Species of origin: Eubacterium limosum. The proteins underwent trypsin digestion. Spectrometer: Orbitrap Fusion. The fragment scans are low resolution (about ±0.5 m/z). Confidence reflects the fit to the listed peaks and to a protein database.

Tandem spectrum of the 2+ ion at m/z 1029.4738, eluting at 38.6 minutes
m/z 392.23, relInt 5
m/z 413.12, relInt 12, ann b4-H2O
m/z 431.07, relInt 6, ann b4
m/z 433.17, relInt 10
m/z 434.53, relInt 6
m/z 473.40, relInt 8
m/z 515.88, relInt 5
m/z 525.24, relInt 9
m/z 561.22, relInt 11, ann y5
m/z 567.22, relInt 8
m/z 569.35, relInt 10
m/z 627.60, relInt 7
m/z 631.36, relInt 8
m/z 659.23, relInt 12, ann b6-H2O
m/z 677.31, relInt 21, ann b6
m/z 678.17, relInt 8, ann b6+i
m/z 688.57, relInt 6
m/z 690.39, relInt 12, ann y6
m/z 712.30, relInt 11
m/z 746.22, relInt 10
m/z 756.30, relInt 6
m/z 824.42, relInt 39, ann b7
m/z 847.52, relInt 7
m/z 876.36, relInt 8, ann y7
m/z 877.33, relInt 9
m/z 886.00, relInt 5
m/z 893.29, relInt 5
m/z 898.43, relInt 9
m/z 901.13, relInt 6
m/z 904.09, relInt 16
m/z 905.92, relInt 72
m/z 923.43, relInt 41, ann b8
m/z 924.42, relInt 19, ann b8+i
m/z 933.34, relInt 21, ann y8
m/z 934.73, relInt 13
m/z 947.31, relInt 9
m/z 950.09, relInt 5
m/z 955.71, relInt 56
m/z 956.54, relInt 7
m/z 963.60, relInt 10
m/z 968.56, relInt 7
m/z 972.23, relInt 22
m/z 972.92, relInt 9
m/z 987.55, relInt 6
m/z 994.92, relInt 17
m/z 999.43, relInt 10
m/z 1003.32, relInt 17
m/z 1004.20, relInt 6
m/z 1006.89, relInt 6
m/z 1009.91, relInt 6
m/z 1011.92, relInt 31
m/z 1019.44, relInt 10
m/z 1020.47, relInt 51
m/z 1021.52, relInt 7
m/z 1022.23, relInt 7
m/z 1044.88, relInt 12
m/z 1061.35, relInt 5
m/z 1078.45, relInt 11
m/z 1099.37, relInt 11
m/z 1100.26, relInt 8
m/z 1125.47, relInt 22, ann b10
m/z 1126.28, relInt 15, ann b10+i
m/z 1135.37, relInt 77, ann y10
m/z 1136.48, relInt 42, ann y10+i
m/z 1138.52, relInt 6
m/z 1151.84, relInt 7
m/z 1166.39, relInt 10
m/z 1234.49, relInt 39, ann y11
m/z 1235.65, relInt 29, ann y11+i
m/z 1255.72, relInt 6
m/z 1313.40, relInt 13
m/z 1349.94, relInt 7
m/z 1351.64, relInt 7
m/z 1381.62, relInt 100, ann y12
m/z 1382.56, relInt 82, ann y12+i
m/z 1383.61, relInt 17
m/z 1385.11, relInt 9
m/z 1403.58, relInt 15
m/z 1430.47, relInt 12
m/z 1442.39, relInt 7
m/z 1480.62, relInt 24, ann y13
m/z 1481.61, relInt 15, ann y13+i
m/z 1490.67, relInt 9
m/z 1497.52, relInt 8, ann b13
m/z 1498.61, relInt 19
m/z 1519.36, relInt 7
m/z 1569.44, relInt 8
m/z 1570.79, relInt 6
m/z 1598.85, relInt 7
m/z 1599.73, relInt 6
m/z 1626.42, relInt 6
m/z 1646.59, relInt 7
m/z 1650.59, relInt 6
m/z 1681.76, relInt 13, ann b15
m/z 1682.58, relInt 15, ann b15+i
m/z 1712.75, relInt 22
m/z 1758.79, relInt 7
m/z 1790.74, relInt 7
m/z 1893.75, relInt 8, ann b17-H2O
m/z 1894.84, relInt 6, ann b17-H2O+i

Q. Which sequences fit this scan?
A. ADEDFVFVDSGWEALTEK, 0.99